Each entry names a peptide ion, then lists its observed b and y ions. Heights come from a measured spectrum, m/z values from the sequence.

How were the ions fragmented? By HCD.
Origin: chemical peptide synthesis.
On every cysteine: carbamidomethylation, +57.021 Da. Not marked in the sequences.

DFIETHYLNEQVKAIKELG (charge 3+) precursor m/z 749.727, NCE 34
189.1234 [37] "y2";
263.1026 [100] "b2";
318.1660 [3] "y3";
376.1867 [24] "b3";
379.7422 [7] "y7^2";
446.2609 [25] "y4";
505.2293 [7] "b4";
559.3450 [7] "y5";
567.2667 [2] "b9^2";
606.2770 [3] "b5";
614.8484 [2] "y11^2";
630.3821 [8] "y6";
631.7880 [3] "b10^2";
671.3904 [3] "y12^2";
743.3359 [8] "b6";
752.9221 [3] "y13^2";
758.4771 [14] "y7";
821.4516 [7] "y14^2";
844.9175 [7] "b14^2";
857.5455 [3] "y8";
871.9754 [5] "y15^2";
901.4596 [2] "b15^2";
906.3992 [8] "b7";
936.4967 [5] "y16^2";
993.0388 [2] "y17^2";
1019.4833 [7] "b8";
1030.0283 [2] "b17^2";
1133.5262 [3] "b9";
1228.6896 [2] "y11";
1262.5688 [3] "b10"

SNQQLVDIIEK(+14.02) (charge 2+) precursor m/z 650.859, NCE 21
161.1284 [5] "y1";
202.0822 [17] "b2";
290.1711 [15] "y2";
330.1408 [27] "b3";
403.2551 [17] "y3";
458.1994 [38] "b4";
550.3215 [100] "y9^2";
571.2834 [47] "b5";
607.3430 [20] "y10^2";
631.3661 [70] "y5";
670.3519 [22] "b6";
730.4345 [94] "y6";
843.5186 [79] "y7";
898.4629 [13] "b8";
971.5771 [64] "y8";
1011.5469 [7] "b9";
1099.6357 [14] "y9"

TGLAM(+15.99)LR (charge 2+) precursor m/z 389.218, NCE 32
159.0764 [39] "b2";
175.1190 [17] "y1";
253.6414 [3] "y4^2";
272.1605 [7] "b3";
288.2030 [12] "y2";
310.1834 [5] "y5^2";
435.2384 [24] "y3";
506.2755 [100] "y4";
619.3596 [24] "y5";
676.3810 [31] "y6"

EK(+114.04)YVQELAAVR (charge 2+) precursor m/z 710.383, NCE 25
175.1190 [17] "y1";
274.1874 [11] "y2";
345.2245 [26] "y3";
372.1878 [30] "b2";
416.2616 [30] "y4";
529.3456 [24] "y5";
535.2511 [18] "b3";
634.3195 [10] "b4";
645.8619 [11] "y10^2";
658.3882 [40] "y6";
762.3781 [4] "b5";
786.4468 [82] "y7";
885.5153 [56] "y8";
891.4207 [3] "b6";
1004.5048 [4] "b7";
1048.5786 [100] "y9";
1075.5419 [4] "b8";
1146.5790 [2] "b9";
1245.6473 [4] "b10"

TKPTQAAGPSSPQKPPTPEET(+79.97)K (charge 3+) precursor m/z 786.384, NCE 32
147.1128 [13] "y1";
230.1499 [65] "b2";
489.7126 [11] "y8^2";
683.2648 [17] "y5";
690.3675 [11] "b14^2";
698.3832 [7] "b7";
801.8742 [11] "y14^2";
830.3849 [26] "y15^2";
837.9441 [8] "b17^2";
865.9035 [25] "y16^2";
901.4221 [20] "y17^2";
978.4180 [68] "y8";
1015.5131 [100] "b20^2";
1026.5215 [18] "b11";
1064.5016 [70] "y20^2";
1251.6328 [9] "b13";
1331.6243 [11] "y11"

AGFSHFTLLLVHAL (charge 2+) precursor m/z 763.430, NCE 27
132.1019 [23] "y1";
203.1390 [55] "y2";
276.1343 [3] "b3";
340.1979 [100] "y3";
439.2664 [19] "y4";
487.7584 [5] "b9^2";
500.2252 [22] "b5";
544.3004 [10] "b10^2";
552.3504 [16] "y5";
582.3504 [17] "y10^2";
625.8664 [11] "y11^2";
647.2936 [20] "b6";
662.3641 [98] "b12^2";
665.4344 [8] "y6";
697.8826 [74] "b13^2";
699.4006 [8] "y12^2";
727.9114 [6] "y13^2";
748.3413 [4] "b7";
778.5186 [6] "y7";
861.4254 [12] "b8";
879.5662 [18] "y8";
974.5094 [32] "b9";
1026.6346 [15] "y9";
1087.5935 [38] "b10";
1163.6935 [4] "y10";
1186.6619 [69] "b11"

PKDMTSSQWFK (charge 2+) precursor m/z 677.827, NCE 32
147.1128 [89] "y1";
226.1550 [61] "b2";
294.1812 [78] "y2";
341.1819 [37] "b3";
472.2224 [8] "b4";
480.2605 [38] "y3";
531.2397 [3] "b9^2";
573.2701 [7] "b5";
608.3191 [8] "y4";
629.3002 [46] "y10^2";
660.3021 [11] "b6";
695.3511 [14] "y5";
747.3342 [3] "b7";
782.3832 [27] "y6";
875.3928 [16] "b8";
883.4308 [37] "y7";
1014.4713 [35] "y8";
1129.4983 [100] "y9";
1257.5933 [15] "y10"

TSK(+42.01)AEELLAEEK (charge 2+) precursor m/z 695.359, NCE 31
147.1128 [8] "y1";
189.0870 [9] "b2";
276.1554 [16] "y2";
359.1925 [21] "b3";
405.1980 [13] "y3";
430.2296 [9] "b4";
476.2351 [36] "y4";
559.2722 [3] "b5";
589.3192 [25] "y5";
601.3192 [23] "y10^2";
644.8352 [4] "y11^2";
688.3148 [3] "b6";
702.4033 [21] "y6";
801.3989 [3] "b7";
831.4458 [27] "y7";
914.4829 [1] "b8";
960.4884 [64] "y8";
1031.5255 [100] "y9";
1201.6311 [23] "y10";
1288.6631 [3] "y11"

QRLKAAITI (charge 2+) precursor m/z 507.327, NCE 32
132.1019 [15] "y1";
233.1496 [100] "y2";
285.1670 [8] "b2";
299.1952 [4] "b5^2";
334.7137 [20] "b6^2";
346.2336 [3] "y3";
391.2558 [22] "b7^2";
398.2510 [5] "b3";
441.7796 [22] "b8^2";
526.3460 [18] "b4";
597.3831 [16] "b5";
668.4202 [64] "b6";
781.5043 [74] "b7";
882.5519 [7] "b8"

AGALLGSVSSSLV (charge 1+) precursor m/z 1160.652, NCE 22
313.1870 [8] "b4";
426.2711 [16] "b5";
483.2926 [12] "b6";
492.2664 [6] "y5";
570.3246 [28] "b7";
591.3348 [63] "y6";
669.3930 [73] "b8";
678.3668 [45] "y7";
735.3883 [100] "y8";
756.4250 [66] "b9";
843.4570 [42] "b10";
848.4724 [53] "y9";
930.4891 [61] "b11";
961.5565 [20] "y10";
1032.5935 [10] "y11";
1043.5731 [98] "b12";
1089.6150 [4] "y12"

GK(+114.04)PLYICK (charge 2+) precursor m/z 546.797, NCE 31
147.1128 [2] "y1";
300.1666 [21] "b2";
307.1435 [19] "y2";
397.2194 [7] "b3";
420.2275 [11] "y3";
518.2864 [1] "y7^2";
583.2908 [12] "y4";
696.3749 [4] "y5";
793.4277 [100] "y6"